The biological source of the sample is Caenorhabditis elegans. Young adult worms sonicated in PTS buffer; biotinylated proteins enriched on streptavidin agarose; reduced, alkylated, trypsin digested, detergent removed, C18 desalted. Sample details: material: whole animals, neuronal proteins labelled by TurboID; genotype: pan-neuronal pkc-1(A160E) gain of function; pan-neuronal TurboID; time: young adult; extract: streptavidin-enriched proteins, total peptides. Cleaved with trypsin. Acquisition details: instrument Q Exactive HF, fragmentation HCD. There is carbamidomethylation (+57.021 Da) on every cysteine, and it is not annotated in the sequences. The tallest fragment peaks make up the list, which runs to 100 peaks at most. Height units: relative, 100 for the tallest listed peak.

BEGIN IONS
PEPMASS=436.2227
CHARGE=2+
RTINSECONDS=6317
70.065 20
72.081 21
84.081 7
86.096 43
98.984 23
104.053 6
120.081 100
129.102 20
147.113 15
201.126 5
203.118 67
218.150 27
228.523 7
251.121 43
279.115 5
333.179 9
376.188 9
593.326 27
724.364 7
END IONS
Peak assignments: 84.081 is K-NH3 immonium, 86.096 is L/I immonium, 104.053 is M immonium, 120.081 is F immonium, 129.102 is y1-H2O, 147.113 is y1, 201.126 is y2-NH3, 218.150 is y2, 251.121 is a2, 279.115 is b2, 333.179 is y3, 376.188 is int. FLD, 593.326 is y5, 724.364 is y6
Likeliest peptide: FMFLDAK
Estimated probability: 99%
PTMs: none | Monoisotopic mass: 870.4310 Da | Error: -0.1 ppm | Share of listed intensity explained: 70% | Protein: Intermediate Filament Organize (ifo-1, Q20330) | Residues: 369-375 | Taxon: Caenorhabditis elegans